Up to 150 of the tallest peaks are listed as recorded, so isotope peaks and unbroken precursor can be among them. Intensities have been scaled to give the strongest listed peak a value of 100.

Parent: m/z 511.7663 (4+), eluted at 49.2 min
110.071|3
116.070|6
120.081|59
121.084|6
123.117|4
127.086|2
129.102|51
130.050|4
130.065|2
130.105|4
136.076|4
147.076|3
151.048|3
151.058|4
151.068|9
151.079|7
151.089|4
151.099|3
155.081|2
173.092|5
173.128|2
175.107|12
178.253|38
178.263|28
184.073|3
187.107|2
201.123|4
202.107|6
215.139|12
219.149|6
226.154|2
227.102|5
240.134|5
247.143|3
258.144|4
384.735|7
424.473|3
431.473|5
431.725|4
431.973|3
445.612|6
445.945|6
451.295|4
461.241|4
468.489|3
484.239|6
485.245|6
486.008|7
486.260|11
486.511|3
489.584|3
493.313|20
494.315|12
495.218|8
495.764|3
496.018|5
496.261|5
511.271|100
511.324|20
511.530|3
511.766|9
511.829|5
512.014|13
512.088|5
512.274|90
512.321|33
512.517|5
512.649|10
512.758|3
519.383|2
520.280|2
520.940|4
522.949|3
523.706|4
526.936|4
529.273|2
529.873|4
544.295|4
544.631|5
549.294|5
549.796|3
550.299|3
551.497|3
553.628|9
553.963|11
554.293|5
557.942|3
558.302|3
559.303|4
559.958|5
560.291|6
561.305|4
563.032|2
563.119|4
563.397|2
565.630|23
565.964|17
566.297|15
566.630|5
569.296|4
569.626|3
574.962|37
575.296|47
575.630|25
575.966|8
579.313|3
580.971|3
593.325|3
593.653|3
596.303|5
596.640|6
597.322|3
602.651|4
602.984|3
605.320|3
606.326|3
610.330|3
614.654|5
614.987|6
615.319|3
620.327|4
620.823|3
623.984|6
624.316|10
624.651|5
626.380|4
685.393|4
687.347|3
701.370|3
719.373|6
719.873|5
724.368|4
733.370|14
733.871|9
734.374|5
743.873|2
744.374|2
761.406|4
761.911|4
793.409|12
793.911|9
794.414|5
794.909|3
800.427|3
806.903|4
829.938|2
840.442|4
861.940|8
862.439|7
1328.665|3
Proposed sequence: (ac)-SKPELKEDKM(ox)LEVHFVG (98%)
Modified residues: acetylation on the N-terminus and oxidation on M10
Calculated monoisotopic mass: 2043.0347 Da
Error: +0.7 ppm
Share of listed intensity explained: 29%
Bond coverage: 11 of 16
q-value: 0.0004
Neutral mass: 2043.036 Da
What each peak is: {"120.081": "Imm-F", "575.296": "b14 3+ isotope", "574.962": "b14 3+", "575.630": "b14 3+ 2nd isotope", "512.014": "p 4+ isotope", "793.409": "b13 2+", "175.107": "y2", "624.316": "b15 3+ isotope", "511.766": "p 4+", "793.911": "b13 2+ isotope", "575.966": "b14 3+ 3rd isotope", "861.940": "b14 2+", "862.439": "b14 2+ isotope", "623.984": "b15 3+", "484.239": "b4", "121.084": "Imm-F isotope", "596.640": "y15 3+ isotope", "240.134": "b2-H2O", "496.018": "p-CH4SO 4+ isotope", "624.651": "b15 3+ 2nd isotope", "596.303": "y15 3+", "549.294": "b9 2+", "794.414": "b13 2+ 2nd isotope", "130.050": "b1", "258.144": "b2", "724.368": "y12 2+", "520.940": "y13 3+", "495.764": "p-CH4SO 4+", "597.322": "b5", "110.071": "Imm-H", "687.347": "y6", "549.796": "b9 2+ isotope", "558.302": "y5", "800.427": "y7", "794.909": "b13 2+ 3rd isotope", "579.313": "b5-H2O", "550.299": "b9 2+ 2nd isotope", "743.873": "b12 2+", "529.273": "b13 3+", "744.374": "b12 2+ isotope"}

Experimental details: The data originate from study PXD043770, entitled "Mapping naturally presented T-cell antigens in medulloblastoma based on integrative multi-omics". Sample species: Homo sapiens. The spectra come from peptides that were not subjected to protease digestion. The instrument was Orbitrap Fusion Lumos, and the fragmentation method was HCD.